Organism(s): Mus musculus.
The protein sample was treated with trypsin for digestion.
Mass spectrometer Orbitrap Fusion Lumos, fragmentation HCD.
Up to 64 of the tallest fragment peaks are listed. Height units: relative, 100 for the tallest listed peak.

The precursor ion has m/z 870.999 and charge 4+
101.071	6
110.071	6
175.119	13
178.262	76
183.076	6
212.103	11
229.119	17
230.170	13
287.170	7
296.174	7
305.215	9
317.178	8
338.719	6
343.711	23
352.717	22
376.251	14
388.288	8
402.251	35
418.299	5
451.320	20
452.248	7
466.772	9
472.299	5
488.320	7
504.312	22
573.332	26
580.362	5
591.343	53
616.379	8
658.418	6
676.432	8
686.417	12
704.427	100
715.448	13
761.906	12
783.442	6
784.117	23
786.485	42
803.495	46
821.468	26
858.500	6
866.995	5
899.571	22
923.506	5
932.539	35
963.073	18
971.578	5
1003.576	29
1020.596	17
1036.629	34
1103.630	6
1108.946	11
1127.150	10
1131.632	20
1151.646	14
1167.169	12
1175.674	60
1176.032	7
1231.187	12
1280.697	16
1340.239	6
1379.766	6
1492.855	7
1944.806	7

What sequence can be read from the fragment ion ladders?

The precursor ion at m/z 870.999 carries charge 4+, so its neutral mass is 3479.967 Da.

y fragments, read from the C-terminus, starting with one water and one proton (19.018):
y1 175.119: +156.101 = R
y? 488.320: +313.201 = an open gap
y? 616.379: +128.059 = Q
y? 715.448: +99.069 = V
y? 786.485: +71.037 = A
y? 899.571: +113.086 = L/I
y? 1036.629: +137.058 = H
y? 1151.646: +115.017 = D
y? 1280.697: +129.051 = E
y? 1379.766: +99.069 = V
y? 1492.855: +113.089 = L/I
Delta mass, final y ion to intact peptide (MH+): 1988.12 = an open gap

b ions in order from the N-terminus, measured from a proton (1.007):
b1 376.251: +375.244 = A with the terminal +304.21
b2 504.312: +128.061 = Q
b3 591.343: +87.031 = S
b4 704.427: +113.084 = L/I
b5 803.495: +99.068 = V
b6 932.539: +129.044 = E
b7 1003.576: +71.037 = A
b8 1131.632: +128.056 = Q

The complement of y 1492.855 lies 857.49 from b 1131.632: an open gap

So far the sequence reads [TMTpro]-AQSLVEAQ<857.49>LVEDHLAVQ<313.201>R, with masses in place of the unread parts. Mass does not tell L from I, so L stands for either.

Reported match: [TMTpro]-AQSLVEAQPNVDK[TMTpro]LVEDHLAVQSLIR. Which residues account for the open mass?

PNVDK[TMTpro] accounts for the 857.49 gap (calc. 857.493).
SLI accounts for the 313.201 gap (calc. 313.200).
Calculated mass 3479.960 Da; observed 3479.967 Da.

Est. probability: 0.99
Ion assignments:
704.427 b4
1175.674 y18++
591.343 b3
803.495 b5
786.485 y7
932.539 b6
1036.629 y9
1003.576 b7
573.332 b3-H2O
784.117 y18+++
899.571 y8
504.312 b2
1131.632 b8
963.073 y14++
1020.596 y15++
229.119 internal-VE
1280.697 y11
376.251 b1
1151.646 y10
715.448 y6
175.119 y1
686.417 b4-H2O
1167.169 y18-NH3++
1231.187 y19-NH3++
212.103 internal-PN
1127.150 y17++
305.215 cleaved tag
676.432 a4
616.379 y5
1492.855 y13
488.320 y4
858.500 internal-PNVDK[TMTpro]
101.071 imm(Q)
110.071 imm(H)
1379.766 y12